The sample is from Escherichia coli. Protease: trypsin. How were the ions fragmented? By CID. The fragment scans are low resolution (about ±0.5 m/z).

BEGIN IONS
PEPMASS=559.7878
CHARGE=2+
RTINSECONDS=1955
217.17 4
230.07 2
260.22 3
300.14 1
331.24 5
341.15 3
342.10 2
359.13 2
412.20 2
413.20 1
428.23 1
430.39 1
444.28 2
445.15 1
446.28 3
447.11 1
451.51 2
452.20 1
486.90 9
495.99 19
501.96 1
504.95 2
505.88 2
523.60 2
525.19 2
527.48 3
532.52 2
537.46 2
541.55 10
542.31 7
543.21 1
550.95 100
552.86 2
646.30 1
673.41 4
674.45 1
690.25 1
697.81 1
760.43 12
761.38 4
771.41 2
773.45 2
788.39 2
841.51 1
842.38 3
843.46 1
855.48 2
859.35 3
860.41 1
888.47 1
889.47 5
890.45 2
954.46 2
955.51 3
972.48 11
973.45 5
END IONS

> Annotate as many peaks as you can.
260.22 = y2+, 673.41 = y6+, 760.43 = y7+, 889.47 = y8+, 495.99 = y9++, 230.07 = b3+, 359.13 = b4+, 446.28 = b5+, 788.39 = b8+, 859.35 = b9+, 972.48 = b10+, 486.90 = y9-H2O++, 341.15 = b4-H2O+, 771.41 = b8-NH3+, 842.38 = b9-NH3+, 954.46 = b10-H2O+, 955.51 = b10-NH3+, 550.95 = precursor-H2O++, 447.11 = b5+ 13C, 674.45 = y6+ 13C, 761.38 = y7+ 13C, 843.46 = b9-NH3+ 13C, 860.41 = b9+ 13C, 890.45 = y8+ 13C

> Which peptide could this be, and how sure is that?
GATESDNLAIK
Certainty: 99%
Could also be: none found